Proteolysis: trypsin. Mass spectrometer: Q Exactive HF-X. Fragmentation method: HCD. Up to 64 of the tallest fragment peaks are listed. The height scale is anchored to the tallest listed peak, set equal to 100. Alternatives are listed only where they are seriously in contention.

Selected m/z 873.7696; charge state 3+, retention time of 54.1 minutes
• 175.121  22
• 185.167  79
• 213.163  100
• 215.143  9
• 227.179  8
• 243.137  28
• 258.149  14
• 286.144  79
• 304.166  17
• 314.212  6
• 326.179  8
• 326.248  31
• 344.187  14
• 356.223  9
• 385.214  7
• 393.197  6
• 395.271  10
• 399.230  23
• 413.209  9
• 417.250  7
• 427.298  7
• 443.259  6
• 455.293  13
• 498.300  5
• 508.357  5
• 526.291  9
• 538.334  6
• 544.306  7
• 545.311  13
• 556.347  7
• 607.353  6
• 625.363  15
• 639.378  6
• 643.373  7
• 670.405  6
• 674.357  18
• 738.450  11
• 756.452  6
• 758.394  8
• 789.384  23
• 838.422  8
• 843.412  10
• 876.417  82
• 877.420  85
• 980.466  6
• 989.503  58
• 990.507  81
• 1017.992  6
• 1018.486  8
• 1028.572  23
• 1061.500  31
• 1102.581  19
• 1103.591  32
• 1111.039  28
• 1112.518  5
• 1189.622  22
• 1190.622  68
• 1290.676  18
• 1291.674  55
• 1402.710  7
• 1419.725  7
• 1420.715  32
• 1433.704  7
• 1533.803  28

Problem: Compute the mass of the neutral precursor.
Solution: The calculation (m/z − 1.00728) × 3 returns 2618.287 Da.

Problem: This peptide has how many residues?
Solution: 23 residues long.

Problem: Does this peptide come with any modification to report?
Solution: Yes, report carbamidomethylation on C7.

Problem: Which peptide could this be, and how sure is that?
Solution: DGLIVSC[Carbamidomethyl]QALENEPLHSSYIMSR
Confidence: 0.99
Other candidates: none found

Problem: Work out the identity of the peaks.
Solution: {"b3": 286.14, "y10": 1190.62, "y18++": 1061.50, "y19++": 1111.04, "b4": 399.23, "y1": 175.12, "a3": 258.15, "y7": 843.41, "y7-H2O++": 413.21, "y17++ M+1": 1018.49, "y14++": 838.42, "y12": 1433.70, "y17++": 1017.99, "y3": 393.20, "b5": 498.30}
Apparently also in the isolation window: VILETSLLSDEQIER, charge 2, m/z 872.98; its peaks: b2 213.16, y2 304.17, b3 326.25, y3 417.25, b4 455.29, y4 545.31, b6 643.37, y5 674.36, y6 789.38, y7 876.42, y8 989.50, y10 1189.62, y11 1290.68, y12 1419.73